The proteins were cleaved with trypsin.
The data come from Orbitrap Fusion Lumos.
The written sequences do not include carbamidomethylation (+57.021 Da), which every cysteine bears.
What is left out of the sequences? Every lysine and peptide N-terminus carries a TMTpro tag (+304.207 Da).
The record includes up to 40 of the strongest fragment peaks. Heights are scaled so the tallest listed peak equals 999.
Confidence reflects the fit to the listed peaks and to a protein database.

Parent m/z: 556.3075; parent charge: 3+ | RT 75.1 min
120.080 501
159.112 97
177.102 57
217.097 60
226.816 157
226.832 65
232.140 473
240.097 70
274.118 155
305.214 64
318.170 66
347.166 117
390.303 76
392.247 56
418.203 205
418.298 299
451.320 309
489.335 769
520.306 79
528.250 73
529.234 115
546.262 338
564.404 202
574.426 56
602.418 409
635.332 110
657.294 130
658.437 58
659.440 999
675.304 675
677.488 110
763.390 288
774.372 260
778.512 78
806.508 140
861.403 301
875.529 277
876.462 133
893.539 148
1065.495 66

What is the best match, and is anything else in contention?
LALGFSVEQADGR, 99%

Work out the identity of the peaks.
b4 at 659.440, b2 at 489.335, y6 at 675.304, immonium F at 120.080, y2 at 232.140, b3 at 602.418, y5 at 546.262, y8 at 861.403, b1 at 418.298, b6-18 at 875.529, y7 at 774.372, y4 at 418.203, b6 at 893.539, b5 at 806.508, y6-18 at 657.294, y3 at 347.166, y5-17 at 529.234, a5 at 778.512, a1 at 390.303, y5-18 at 528.250, y10 at 1065.495, cleaved tag at 305.214, a3 at 574.426

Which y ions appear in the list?
y2, y3, y4, y5, y6, y7, y8 and y10.